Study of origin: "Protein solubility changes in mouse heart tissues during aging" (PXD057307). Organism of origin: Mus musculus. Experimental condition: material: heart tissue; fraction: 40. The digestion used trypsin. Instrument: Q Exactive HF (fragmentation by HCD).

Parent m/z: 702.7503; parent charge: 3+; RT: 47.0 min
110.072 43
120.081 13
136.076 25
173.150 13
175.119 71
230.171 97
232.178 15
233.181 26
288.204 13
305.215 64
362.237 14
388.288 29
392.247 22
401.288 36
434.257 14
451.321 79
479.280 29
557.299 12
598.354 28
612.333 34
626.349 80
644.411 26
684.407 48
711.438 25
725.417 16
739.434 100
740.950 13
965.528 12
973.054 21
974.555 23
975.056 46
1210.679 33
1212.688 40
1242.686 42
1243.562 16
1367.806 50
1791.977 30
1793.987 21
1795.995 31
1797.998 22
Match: (tmtpro)-SSFLPEEEK(tmtpro)K(tmtpro)
P(correct): 0.99
Close rivals: none found
PTMs: a TMTpro tag on the N-terminus, a TMTpro tag on K9 and a TMTpro tag on K10 | Monoisotopic mass: 2105.2190 Da | Explained intensity: 41% | Bond coverage: 6 of 9 | Taxon: Mus musculus | Precursor neutral mass: 2105.229 Da
Identified fragments: {"120.081": "imm. F", "305.215": "whole tag", "392.247": "b1", "451.321": "y1", "479.280": "b2", "598.354": "a3", "626.349": "b3", "684.407": "y6(2+)", "711.438": "a4", "739.434": "b4", "740.950": "y7(2+)", "965.528": "b6", "1367.806": "y6"}